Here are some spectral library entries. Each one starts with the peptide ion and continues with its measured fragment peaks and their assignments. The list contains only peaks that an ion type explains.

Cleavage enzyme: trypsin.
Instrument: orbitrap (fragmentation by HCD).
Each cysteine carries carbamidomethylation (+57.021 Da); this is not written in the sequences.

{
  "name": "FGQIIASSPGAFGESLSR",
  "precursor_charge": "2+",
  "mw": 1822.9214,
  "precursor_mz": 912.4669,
  "peak_mz": [101.071,120.080,186.087,199.180,205.096,227.176,299.170,305.160,333.155,418.243,446.238,462.264,613.328,648.321,795.387,1003.469,1020.511,1107.545,1194.574,1265.614,1378.694],
  "I": [0.437,0.230,0.113,0.037,0.100,0.051,0.124,0.041,1.000,0.170,0.309,0.058,0.267,0.038,0.037,0.040,0.560,0.245,0.462,0.625,0.416],
  "label": ["Imm-Q","Imm-F","int(GQ)","int(II-CO)","b2+","int(II)","int(GQI)","a3+","b3+","a4+","b4+","y4+","b6-NH3+","y6+","y7+","y10-NH3+","y10+","y11+","y12+","y13+","y14+"]
}
P(correct): 99%

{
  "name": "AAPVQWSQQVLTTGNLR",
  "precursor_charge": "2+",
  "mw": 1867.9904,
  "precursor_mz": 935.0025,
  "peak_mz": [169.098,169.134,175.119,187.145,197.129,215.139,240.134,268.166,325.187,396.221,459.268,467.264,644.329,661.365,756.894,757.382,774.445,855.454,863.957,873.512,1001.572,1129.632,1216.659,1402.746,1530.782,1629.871],
  "I": [0.176,0.295,0.154,0.197,0.280,0.152,0.215,0.152,0.748,0.131,0.154,0.114,0.190,0.498,0.156,0.233,0.554,0.123,0.361,0.268,0.243,0.314,0.993,1.000,0.433,0.120],
  "label": ["int(AP)","int(PV-CO)","y1+","int(LT-CO)","int(PV)","int(LT)","b3+","int(APV)","int(PVQ)","int(APVQ)","y4+","b5+","y6-NH3+","y6+","y13-H2O++","y13-NH3++","y7+","y15-NH3++","y15++","y8+","y9+","y10+","y11+","y12+","y13+","y14+"]
}
P(correct): 99%

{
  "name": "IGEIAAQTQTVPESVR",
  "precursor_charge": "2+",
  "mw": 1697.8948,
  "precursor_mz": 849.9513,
  "peak_mz": [171.113,175.119,272.162,300.155,371.192,385.246,413.237,484.268,555.308,570.289,587.312,683.362,686.382,787.427,915.490,1016.532,1144.599,1215.626,1286.670],
  "I": [0.121,0.167,0.076,0.715,0.291,0.121,0.079,0.076,0.079,0.153,1.000,0.057,0.203,0.296,0.275,0.529,0.464,0.610,0.529],
  "label": ["b2+","y1+","a3+","b3+","int(GEIA)","a4+","b4+","b5+","b6+","y5-NH3+","y5+","b7+","y6+","y7+","y8+","y9+","y10+","y11+","y12+"]
}
P(correct): 99%

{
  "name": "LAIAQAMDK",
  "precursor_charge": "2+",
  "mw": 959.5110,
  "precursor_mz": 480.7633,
  "peak_mz": [129.103,130.087,147.113,157.134,185.129,262.142,271.139,464.217,592.271,663.313,776.397,847.435],
  "I": [0.542,0.195,0.642,0.869,0.570,0.228,0.171,0.245,0.188,1.000,0.916,0.472],
  "label": ["y1-H2O+","y1-NH3+","y1+","a2+","b2+","y2+","int(AQA)","y4+","y5+","y6+","y7+","y8+"]
}
P(correct): 99%

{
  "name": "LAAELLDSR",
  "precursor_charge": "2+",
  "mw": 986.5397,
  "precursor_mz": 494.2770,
  "peak_mz": [102.055,112.087,115.086,143.081,157.133,173.092,175.118,185.128,201.087,245.122,256.164,262.150,272.123,314.169,377.178,385.207,490.258,603.344,732.392,803.425,874.460],
  "I": [0.034,0.031,0.052,0.100,0.937,0.151,0.184,0.723,0.194,0.037,0.059,1.000,0.093,0.050,0.146,0.055,0.217,0.399,0.257,0.752,0.356],
  "label": ["Imm-E","Imm-R-NH3","int(AA-CO)","int(AA)","a2+","int(AE-CO)","y1+","b2+","int(AE)","y2-NH3+","b3+","y2+","int(AAE)","int(AEL)","y3+","b4+","y4+","y5+","y6+","y7+","y8+"]
}
P(correct): 99%